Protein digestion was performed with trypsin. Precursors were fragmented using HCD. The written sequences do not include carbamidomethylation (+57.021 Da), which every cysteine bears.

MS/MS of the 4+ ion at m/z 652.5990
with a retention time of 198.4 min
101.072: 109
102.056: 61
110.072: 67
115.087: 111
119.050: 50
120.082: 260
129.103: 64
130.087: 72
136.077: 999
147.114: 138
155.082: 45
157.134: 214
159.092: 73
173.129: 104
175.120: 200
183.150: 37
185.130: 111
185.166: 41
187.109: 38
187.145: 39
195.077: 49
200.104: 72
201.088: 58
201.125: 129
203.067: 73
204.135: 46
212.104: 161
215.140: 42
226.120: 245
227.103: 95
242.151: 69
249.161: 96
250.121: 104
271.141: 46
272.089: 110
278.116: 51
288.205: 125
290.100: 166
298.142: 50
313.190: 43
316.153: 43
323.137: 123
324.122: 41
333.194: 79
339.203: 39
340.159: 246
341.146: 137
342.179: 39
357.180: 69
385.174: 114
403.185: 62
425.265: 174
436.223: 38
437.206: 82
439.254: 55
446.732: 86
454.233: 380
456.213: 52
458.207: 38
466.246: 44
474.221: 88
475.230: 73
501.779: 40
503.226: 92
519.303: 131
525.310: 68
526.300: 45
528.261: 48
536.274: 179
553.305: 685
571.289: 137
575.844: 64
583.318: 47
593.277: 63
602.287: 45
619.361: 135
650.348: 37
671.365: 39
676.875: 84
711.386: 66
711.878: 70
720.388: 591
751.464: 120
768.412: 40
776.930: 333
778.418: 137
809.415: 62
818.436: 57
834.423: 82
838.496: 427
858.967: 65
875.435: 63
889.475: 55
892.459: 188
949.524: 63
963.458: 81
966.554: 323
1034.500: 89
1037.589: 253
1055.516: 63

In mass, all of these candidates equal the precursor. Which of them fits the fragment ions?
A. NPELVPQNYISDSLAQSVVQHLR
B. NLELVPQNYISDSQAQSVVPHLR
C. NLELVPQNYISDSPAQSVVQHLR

Selected: A, NPELVPQNYISDSLAQSVVQHLR.

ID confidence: firm
Ions assigned: 175.120 (y1) | 288.205 (y2) | 425.265 (y3) | 751.464 (y6) | 838.496 (y7) | 966.554 (y8) | 1037.589 (y9) | 519.303 (y9++) | 575.844 (y10++) | 619.361 (y11++) | 676.875 (y12++) | 720.388 (y13++) | 776.930 (y14++) | 212.104 (b2) | 341.146 (b3) | 454.233 (b4) | 553.305 (b5) | 650.348 (b6) | 778.418 (b7) | 892.459 (b8) | 1055.516 (b9) | 949.524 (y8-NH3) | 711.386 (y13-H2O++) | 711.878 (y13-NH3++) | 768.412 (y14-NH3++) | 195.077 (b2-NH3) | 323.137 (b3-H2O) | 324.122 (b3-NH3) | 436.223 (b4-H2O) | 437.206 (b4-NH3) | 536.274 (b5-NH3) | 875.435 (b8-NH3) | 525.310 (a5) | 173.129 (int. IS-CO) | 187.109 (int. SV) | 200.104 (int. AQ) | 201.125 (int. IS) | 203.067 (int. SD) | 226.120 (int. PQ) | 227.103 (int. PE) | 250.121 (int. NY-CO) | 272.089 (int. SDS-H2O) | 278.116 (int. NY) | 290.100 (int. SDS) | 298.142 (int. ISD-H2O) | 316.153 (int. ISD) | 403.185 (int. ISDS) | 503.226 (int. PQNY) | 101.072 (immonium Q) | 102.056 (immonium E) | 110.072 (immonium H) | 136.077 (immonium Y)
Another precursor seems to contribute: ALGAAAAGPELAELQEMWK [z=3] - 147.114 (y1) | 185.130 (b2) | 242.151 (b3) | 313.190 (b4) | 333.194 (y2) | 526.300 (b7) | 593.277 (y4) | 809.415 (b10) | 834.423 (y6) | 1034.500 (y8)